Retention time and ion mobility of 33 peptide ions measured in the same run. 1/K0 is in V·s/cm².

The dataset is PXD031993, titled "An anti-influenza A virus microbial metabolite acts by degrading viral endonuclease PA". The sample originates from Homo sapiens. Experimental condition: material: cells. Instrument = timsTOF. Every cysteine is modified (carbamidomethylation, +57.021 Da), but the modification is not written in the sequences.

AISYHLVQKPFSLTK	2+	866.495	40.9	1.163
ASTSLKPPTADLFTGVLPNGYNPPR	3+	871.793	69.5	0.994
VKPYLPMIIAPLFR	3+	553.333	82.7	0.837
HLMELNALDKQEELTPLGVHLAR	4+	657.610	57.3	0.967
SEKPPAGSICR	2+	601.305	7.8	0.925
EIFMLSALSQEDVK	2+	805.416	72.9	1.077
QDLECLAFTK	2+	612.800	44.5	0.943
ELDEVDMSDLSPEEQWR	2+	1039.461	60.9	1.199
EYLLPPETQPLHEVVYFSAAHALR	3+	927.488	73.6	1.129
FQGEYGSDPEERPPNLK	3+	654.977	25.8	0.901
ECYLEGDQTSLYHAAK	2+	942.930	31.1	1.152
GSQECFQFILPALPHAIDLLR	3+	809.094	86.9	0.952
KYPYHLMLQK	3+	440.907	24.5	0.805
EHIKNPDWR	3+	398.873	9.3	0.771
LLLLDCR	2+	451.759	46.3	0.839
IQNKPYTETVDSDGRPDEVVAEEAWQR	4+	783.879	40.1	1.017
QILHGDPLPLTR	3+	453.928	40.0	0.790
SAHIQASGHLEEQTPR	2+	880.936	10.0	1.147
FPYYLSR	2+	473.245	41.0	0.842
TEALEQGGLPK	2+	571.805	22.9	0.911
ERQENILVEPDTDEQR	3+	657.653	25.6	0.845
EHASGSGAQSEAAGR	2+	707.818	6.4	0.950
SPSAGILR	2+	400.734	18.5	0.770
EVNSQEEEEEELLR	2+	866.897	35.8	1.085
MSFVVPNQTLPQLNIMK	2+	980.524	78.4	1.187
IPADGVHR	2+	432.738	11.4	0.816
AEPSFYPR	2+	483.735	26.9	0.822
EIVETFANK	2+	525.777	27.1	0.857
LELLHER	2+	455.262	21.4	0.837
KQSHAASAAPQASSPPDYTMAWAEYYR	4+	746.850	49.8	1.044
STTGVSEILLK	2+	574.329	44.4	0.900
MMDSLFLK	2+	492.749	55.2	0.846
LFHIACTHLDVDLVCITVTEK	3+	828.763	69.2	1.066